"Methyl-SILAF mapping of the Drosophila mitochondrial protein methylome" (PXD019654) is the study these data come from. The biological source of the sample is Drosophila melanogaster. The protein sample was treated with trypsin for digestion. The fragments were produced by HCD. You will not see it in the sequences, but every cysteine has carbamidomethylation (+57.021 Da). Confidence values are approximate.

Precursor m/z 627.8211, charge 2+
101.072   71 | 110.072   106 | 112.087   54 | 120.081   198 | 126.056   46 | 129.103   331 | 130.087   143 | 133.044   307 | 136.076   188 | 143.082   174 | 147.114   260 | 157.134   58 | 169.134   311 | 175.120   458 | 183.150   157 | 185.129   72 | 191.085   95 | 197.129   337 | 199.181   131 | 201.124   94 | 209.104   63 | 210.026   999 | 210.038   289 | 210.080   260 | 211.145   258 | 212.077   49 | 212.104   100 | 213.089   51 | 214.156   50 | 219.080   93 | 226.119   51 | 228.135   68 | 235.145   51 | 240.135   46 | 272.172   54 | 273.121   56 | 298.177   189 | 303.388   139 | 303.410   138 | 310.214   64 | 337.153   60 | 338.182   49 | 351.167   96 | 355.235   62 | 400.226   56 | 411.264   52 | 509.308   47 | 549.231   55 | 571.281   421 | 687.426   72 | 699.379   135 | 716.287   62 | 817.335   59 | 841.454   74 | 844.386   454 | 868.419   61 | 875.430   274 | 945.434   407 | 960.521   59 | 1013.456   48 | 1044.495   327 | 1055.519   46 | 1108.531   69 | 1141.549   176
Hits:
1) IPVTPSESFQK and a sodium ion in place of a proton (+21.982 Da), position not fixed by the fragments, 90%
Protein's organism: Drosophila melanogaster
Peak annotations:
101.072   71 (imm. Q) | 110.072   106 (unknown) | 112.087   54 (unknown) | 120.081   198 (imm. F) | 126.056   46 (unknown) | 129.103   331 (y1-H2O) | 130.087   143 (y1-NH3) | 133.044   307 (unknown) | 136.076   188 (unknown) | 143.082   174 (unknown) | 147.114   260 (y1) | 157.134   58 (unknown) | 169.134   311 (unknown) | 175.120   458 (unknown) | 183.150   157 (a2) | 185.129   72 (unknown) | 191.085   95 (unknown) | 197.129   337 (unknown) | 199.181   131 (unknown) | 201.124   94 (unknown) | 209.104   63 (unknown) | 210.026   999 (unknown) | 210.038   289 (unknown) | 210.080   260 (unknown) | 211.145   258 (b2) | 212.077   49 (unknown) | 212.104   100 (unknown) | 213.089   51 (unknown) | 214.156   50 (unknown) | 219.080   93 (unknown) | 226.119   51 (unknown) | 228.135   68 (unknown) | 235.145   51 (unknown) | 240.135   46 (unknown) | 272.172   54 (unknown) | 273.121   56 (unknown) | 298.177   189 (internal PVT) | 303.388   139 (unknown) | 303.410   138 (unknown) | 310.214   64 (b3) | 337.153   60 (unknown) | 338.182   49 (unknown) | 351.167   96 (unknown) | 355.235   62 (unknown) | 400.226   56 (unknown) | 411.264   52 (b4) | 509.308   47 (unknown) | 549.231   55 (unknown) | 571.281   421 (y10++) | 687.426   72 (unknown) | 699.379   135 (unknown) | 716.287   62 (unknown) | 817.335   59 (unknown) | 841.454   74 (unknown) | 844.386   454 (y7) | 868.419   61 (unknown) | 875.430   274 (unknown) | 945.434   407 (y8) | 960.521   59 (unknown) | 1013.456   48 (unknown) | 1044.495   327 (y9) | 1055.519   46 (unknown) | 1108.531   69 (b10) | 1141.549   176 (y10)